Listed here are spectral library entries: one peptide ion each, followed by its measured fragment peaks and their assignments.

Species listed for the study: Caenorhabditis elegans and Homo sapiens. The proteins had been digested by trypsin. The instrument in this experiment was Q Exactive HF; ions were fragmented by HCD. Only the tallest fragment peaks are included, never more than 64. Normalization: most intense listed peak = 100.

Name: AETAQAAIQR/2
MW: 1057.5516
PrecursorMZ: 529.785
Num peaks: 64
74.061 33 imm. T
84.045 27 imm. E-H2O
84.081 61
86.097 95 imm. L/I
101.071 32 imm. Q
102.055 40 imm. E
110.072 59
112.087 11 imm. R-NH3
115.087 13
116.071 14
120.081 32
128.071 14
129.066 20
129.103 67
130.087 34
136.076 26
141.102 12
142.086 46
143.118 24
145.097 34
147.113 48
155.081 19
158.092 14 y1-NH3
159.113 36
171.076 26
173.092 72 a2
175.119 70 y1
183.150 27
185.165 23
187.108 66
189.088 23
200.103 11
201.087 53 b2
201.123 12
213.087 12
213.160 39
215.140 15
217.082 20
226.119 26
244.166 11
248.161 11
258.145 16
258.181 15
284.124 27 b3-H2O
302.135 14 b3
303.176 15 y2
303.214 14
322.685 11
333.188 30
334.696 11
378.188 11
383.206 18
386.700 45
401.215 100
416.261 13 y3
487.303 27 y4
512.289 17
547.289 18
558.335 50 y5
675.340 11
686.400 35 y6
757.433 28 y7
772.397 71
858.476 29 y8
Match probability: 99%

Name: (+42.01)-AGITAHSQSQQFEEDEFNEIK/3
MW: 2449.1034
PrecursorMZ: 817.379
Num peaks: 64
175.120 23
185.092 18
185.164 18
187.108 16
204.135 23
213.087 18
215.139 29
216.098 17
228.135 16
242.150 52
244.093 20
244.166 38
249.124 19
251.150 32
256.166 45 a3
257.186 100
260.197 23 y2
277.118 20
284.161 36 b3
285.183 38
305.181 21
325.187 22
342.203 34
343.200 16
380.193 20
385.209 18 b4
426.234 17
434.224 19
436.713 16
438.235 17 b5-H2O
503.291 23 y4
512.313 21
512.920 28
513.257 30
576.275 17 b11 2+
593.302 17 b6
600.375 33
633.307 30
650.350 25 y5
680.323 18
681.832 32
779.399 23 y6
790.388 39 b8-H2O
791.403 26
808.397 46 b8
808.888 24
868.392 19
877.417 21 b9-H2O
887.914 17
894.424 35 y7
960.485 18
961.509 31
1005.470 24 b10-H2O
1023.436 55
1024.469 22 y17-H2O 2+
1061.542 18
1062.551 41
1151.545 28 b11
1152.511 41 y9
1191.715 52
1299.569 27 y10
1348.665 21
1349.666 72
1350.641 18
Match probability: 99%